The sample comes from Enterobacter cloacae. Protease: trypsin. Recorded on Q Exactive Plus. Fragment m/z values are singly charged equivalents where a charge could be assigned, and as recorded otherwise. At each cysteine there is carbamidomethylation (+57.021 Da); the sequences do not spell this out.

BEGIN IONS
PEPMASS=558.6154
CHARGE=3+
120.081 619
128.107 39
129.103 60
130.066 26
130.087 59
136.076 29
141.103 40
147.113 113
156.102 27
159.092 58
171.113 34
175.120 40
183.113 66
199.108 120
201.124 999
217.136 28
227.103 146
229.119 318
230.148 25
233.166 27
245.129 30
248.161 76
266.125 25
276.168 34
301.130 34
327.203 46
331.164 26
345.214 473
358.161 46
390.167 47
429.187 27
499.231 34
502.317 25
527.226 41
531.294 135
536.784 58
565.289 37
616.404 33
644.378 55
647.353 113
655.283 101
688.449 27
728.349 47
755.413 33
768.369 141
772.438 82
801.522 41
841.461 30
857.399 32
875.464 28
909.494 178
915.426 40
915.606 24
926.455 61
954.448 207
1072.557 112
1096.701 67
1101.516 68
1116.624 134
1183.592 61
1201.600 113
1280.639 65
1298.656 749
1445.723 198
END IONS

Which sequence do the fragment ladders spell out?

The uncharged mass of the precursor at m/z 558.6154 (3+) is 1672.824 Da.

Take water plus a proton (19.018) as the start and read the y series from the C-terminus:
y1 147.113: +128.095 = K
y2 248.161: +101.048 = T
y3 345.214: +97.053 = P
y4 531.294: +186.080 = W
y5 644.378: +113.084 = L/I
y6 772.438: +128.060 = Q
y7 909.494: +137.056 = H
y8 1072.557: +163.063 = Y
y9 1201.600: +129.043 = E
y10 1298.656: +97.056 = P
y11 1445.723: +147.067 = F
The last y ion falls 228.11 short of MH+, which corresponds to possibly D + L/I, or E + V, or M + P (order not shown)

The steps fix (228.11 Da)FPEYHQLWPTK, where a mass stands for residues that they leave open. Any L could be I.

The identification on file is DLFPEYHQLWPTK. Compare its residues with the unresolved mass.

228.11 = DL (calculated 228.111)
Its calculated mass is 1672.825 Da, and the precursor gives 1672.824.

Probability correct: 0.99
Annotated peaks:
120.081: F immonium
129.103: y1-H2O
130.087: y1-NH3
136.076: Y immonium
147.113: y1
159.092: W immonium
171.113: internal PT-CO
199.108: internal PT
201.124: a2
217.136: internal FP-CO
227.103: internal PE
229.119: b2
230.148: y2-H2O
245.129: internal FP
248.161: y2
266.125: internal HQ
301.130: internal YH
327.203: y3-H2O
345.214: y3
390.167: internal PEY
429.187: internal YHQ
527.226: internal PEYH
531.294: y4
536.784: y8++
565.289: internal HQLW
644.378: y5
655.283: internal PEYHQ
755.413: y6-NH3
768.369: internal PEYHQL
772.438: y6
909.494: y7
1072.557: y8
1183.592: y9-H2O
1201.600: y9
1280.639: y10-H2O
1298.656: y10
1445.723: y11